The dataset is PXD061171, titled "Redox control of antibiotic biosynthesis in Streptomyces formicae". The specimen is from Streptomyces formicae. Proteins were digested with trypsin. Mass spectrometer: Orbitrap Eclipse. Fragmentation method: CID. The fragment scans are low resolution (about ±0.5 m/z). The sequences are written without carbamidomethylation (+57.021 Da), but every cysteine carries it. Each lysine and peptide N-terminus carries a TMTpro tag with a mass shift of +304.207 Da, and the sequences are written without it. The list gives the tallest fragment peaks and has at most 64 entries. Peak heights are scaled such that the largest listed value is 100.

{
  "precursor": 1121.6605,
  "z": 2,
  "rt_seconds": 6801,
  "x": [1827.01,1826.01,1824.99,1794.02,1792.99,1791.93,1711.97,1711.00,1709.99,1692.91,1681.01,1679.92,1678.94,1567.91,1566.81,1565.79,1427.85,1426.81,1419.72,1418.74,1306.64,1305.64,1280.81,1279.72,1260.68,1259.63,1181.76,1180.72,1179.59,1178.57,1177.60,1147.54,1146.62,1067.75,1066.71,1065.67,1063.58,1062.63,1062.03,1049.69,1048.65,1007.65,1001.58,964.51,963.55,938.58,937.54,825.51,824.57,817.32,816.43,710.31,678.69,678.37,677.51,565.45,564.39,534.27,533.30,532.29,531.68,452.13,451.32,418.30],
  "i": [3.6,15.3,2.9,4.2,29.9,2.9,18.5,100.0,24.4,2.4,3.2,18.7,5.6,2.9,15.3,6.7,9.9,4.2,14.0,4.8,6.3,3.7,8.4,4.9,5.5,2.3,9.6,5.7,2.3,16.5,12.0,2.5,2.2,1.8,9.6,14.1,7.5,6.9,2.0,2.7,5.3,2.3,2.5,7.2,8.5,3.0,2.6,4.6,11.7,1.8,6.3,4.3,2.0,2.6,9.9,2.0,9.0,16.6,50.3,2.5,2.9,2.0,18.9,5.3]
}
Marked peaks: y1 +K 451.32; y2 +I 564.39; y3 +L 677.51; y4 +F 824.57; y5 +L 937.54; y6 +Q 1065.67; y7 +D 1180.72; y8 +V 1279.72; y9 +F 1426.81; y11 +PW 1709.99; y12 +D 1824.99; b1 +I 418.30; b2 +D 533.30; b4 +PW 816.43; b5 +F 963.55; b6 +V 1062.63; b7 +D 1177.60; b8 +Q 1305.64; b9 +L 1418.74; b10 +F 1565.79; b11 +L 1678.94; b12 +I 1791.93; y6-NH3 1048.65; y11-NH3 1692.91; y1 isotope 452.13; b2 isotope 534.27; y2 isotope 565.45; y3 isotope 678.37; b4 isotope 817.32; y4 isotope 825.51; y6-NH3 isotope 1049.69; y6 isotope 1066.71
Leading candidate: IDPWFVDQLFLIK, 0.99
Mods: only the fixed ones | Precursor error: +0.3 ppm | Intensity explained: 45% | Protein's organism: Streptomyces formicae | Neutral mass: 2241.306 Da | Order not fixed by the main ion series: P3-W4